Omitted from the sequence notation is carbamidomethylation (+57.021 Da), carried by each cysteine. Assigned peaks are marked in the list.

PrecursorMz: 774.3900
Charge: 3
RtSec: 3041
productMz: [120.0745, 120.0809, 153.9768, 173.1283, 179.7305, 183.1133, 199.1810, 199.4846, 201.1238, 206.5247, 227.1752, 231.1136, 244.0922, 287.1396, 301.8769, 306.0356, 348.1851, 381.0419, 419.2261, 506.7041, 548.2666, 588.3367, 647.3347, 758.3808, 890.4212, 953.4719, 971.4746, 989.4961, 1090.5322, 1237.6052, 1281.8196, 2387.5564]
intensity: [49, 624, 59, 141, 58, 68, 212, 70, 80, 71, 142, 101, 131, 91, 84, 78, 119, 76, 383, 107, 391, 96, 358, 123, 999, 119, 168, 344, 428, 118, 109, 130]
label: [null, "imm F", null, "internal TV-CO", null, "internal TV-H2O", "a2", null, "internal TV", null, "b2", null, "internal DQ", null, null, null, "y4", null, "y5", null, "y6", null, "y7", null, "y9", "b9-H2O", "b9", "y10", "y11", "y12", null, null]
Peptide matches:
  ILANTNTDQLFTVN(+0.98)QVEAGGSK 0.70
  ILANTNTDQLFTVNQ(+0.98)VEAGGSK 0.15
Same sequence; the site is what is uncertain.
Source protein: DDB1- and CUL4-associated factor 4-like protein 2 (DCAF4L2, Q8NA75)
Taxon: Homo sapiens
Neutral mass: 2320.148 Da

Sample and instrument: The sample is from Homo sapiens. Proteolysis was carried out with trypsin. The spectra were recorded with HCD fragmentation.